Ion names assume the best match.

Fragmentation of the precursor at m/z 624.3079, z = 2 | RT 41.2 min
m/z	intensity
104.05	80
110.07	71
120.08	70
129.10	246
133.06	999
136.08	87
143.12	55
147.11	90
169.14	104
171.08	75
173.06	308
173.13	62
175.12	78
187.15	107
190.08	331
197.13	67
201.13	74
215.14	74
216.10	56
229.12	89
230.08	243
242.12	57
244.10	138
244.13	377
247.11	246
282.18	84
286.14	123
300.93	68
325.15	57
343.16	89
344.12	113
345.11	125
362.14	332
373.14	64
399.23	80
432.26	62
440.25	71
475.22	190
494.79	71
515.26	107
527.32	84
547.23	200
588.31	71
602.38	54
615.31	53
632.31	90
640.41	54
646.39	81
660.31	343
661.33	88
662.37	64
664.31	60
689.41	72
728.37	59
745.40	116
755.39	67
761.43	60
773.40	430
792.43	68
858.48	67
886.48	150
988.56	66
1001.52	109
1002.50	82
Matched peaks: 104.05 = immonium M; 133.06 = y1+; 173.06 = y2-NH3+; 190.08 = y2+; 201.13 = DI-CO internal; 229.12 = DI internal; 230.08 = y3-NH3+; 244.13 = DK internal; 247.11 = y3+; 286.14 = GDI internal; 343.16 = IDGG internal; 344.12 = y4-H2O+; 345.11 = y4-NH3+; 362.14 = y4+; 399.23 = GDII internal; 475.22 = y5+; 547.23 = b5+; 588.31 = y6+; 615.31 = prec-H2O++; 632.31 = a6+; 660.31 = b6+; 745.40 = a7+; 755.39 = b7-H2O+; 773.40 = b7+; 886.48 = b8+
Proposed sequence: MDKGDIIIDGGN [0.99]
Error: +11.9 ppm
Intensity explained: 63%
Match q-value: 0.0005
Termini: one end was not made by the enzyme

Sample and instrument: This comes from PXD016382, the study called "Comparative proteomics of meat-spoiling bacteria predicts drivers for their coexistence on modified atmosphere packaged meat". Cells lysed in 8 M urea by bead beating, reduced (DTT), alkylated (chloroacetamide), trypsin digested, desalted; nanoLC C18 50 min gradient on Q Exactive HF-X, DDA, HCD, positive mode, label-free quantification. Conditions of this sample: material: bacterial cells; medium: meat simulation medium; time: exponential growth phase. Proteolysis: trypsin. Fragmentation was carried out by HCD, with Q Exactive HF-X as the instrument.